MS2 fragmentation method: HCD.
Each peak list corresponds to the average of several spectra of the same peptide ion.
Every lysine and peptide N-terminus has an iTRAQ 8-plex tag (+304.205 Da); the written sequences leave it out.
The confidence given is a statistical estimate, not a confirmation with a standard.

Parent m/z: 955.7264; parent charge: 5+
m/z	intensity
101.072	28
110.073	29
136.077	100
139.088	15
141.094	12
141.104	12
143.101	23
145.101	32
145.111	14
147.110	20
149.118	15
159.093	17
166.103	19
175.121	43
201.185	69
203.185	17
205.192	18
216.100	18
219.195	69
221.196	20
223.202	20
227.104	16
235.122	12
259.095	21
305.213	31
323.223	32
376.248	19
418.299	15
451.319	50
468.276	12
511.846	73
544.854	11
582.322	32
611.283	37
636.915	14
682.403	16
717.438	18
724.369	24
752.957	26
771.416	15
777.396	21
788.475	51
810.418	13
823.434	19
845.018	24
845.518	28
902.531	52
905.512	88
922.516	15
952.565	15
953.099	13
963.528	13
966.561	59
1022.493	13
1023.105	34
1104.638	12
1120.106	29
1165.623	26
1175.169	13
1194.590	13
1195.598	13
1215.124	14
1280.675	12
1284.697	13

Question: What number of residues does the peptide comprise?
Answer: 36 residues in total.

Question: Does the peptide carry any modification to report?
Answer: No, none to report.

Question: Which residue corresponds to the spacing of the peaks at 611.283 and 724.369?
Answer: The residue matching the gap of 113.086 is leucine or isoleucine (L/I), residue mass 113.084.

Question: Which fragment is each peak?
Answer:
y1 175.121
y5 611.283
y6 724.369
y7 823.434
y11 1165.623
y14++ 905.512
y18++ 1120.106
b4++ 511.846
b8++ 717.438
b9++ 752.957
b10++ 788.475
b11++ 845.018
b12++ 902.531
b13++ 966.561
b14++ 1023.105
b15++ 1104.638
int(SQ) 216.100
int(PE) 227.104
Imm-Q 101.072
Imm-Y 136.077
intact tag 305.213
b11++ 13C 845.518

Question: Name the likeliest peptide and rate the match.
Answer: ATLKPEGQAALDQLYSQLSNLDPKDGSVVVLGYTDR
Estimated probability: 99%
Lower-ranked matches: none in contention

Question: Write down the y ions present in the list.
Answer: y1, y5, y6, y7, y11, y14 and y18.